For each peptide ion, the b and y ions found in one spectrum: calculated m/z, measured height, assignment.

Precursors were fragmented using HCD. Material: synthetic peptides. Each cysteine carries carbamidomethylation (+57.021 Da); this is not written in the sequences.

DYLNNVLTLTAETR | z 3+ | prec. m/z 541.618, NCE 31
(175.119,13)[y1]  (276.167,5)[y2]  (279.098,39)[b2]  (289.151,2)[y5++]  (345.693,3)[y6++]  (392.182,12)[b3]  (396.217,6)[y7++]  (405.209,24)[y3]
(476.246,56)[y4]  (506.225,6)[b4]  (577.294,100)[y5]  (620.267,28)[b5]  (690.378,43)[y6]  (719.336,39)[b6]  (791.426,74)[y7]  (832.420,5)[b7]
(904.510,39)[y8]  (933.468,6)[b8]  (1003.578,4)[y9]  (1117.621,2)[y10]

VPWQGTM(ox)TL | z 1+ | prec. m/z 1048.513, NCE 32
(197.128,39)[b2]  (233.150,7)[y2]  (380.185,15)[y3]  (383.208,40)[b3]  (511.266,100)[b4]  (538.254,9)[y5]  (568.288,28)[b5]  (666.313,34)[y6]
(669.336,23)[b6]  (816.371,16)[b7]  (852.392,24)[y7]  (917.419,15)[b8]  (949.445,66)[y8]

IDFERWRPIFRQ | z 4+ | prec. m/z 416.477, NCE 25
(147.076,1)[y1]  (229.118,1)[b2]  (386.893,1)[y8+++]  (429.907,1)[y9+++]  (478.930,18)[y10+++]  (501.785,1)[y7++]  (517.272,100)[y11+++]  (660.383,1)[y5]

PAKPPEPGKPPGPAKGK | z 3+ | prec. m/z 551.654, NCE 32
(147.113,4)[y1]  (169.097,12)[b2]  (204.134,4)[y2]  (297.192,17)[b3]  (310.674,3)[b6++]  (327.700,6)[y7++]  (332.229,2)[y3]  (359.200,2)[b7++]
(376.227,53)[y8++]  (387.711,3)[b8++]  (394.245,3)[b4]  (440.274,2)[y9++]  (451.758,10)[b9++]  (517.311,17)[y11++]  (557.341,4)[y6]  (577.322,7)[b12++]
(620.340,13)[b6]  (630.359,11)[y13++]  (654.393,19)[y7]  (678.885,100)[y14++]  (742.933,7)[y15++]  (751.446,33)[y8]  (774.414,3)[b8]  (778.451,6)[y16++]
(902.509,12)[b9]  (936.562,2)[y10]  (1033.615,7)[y11]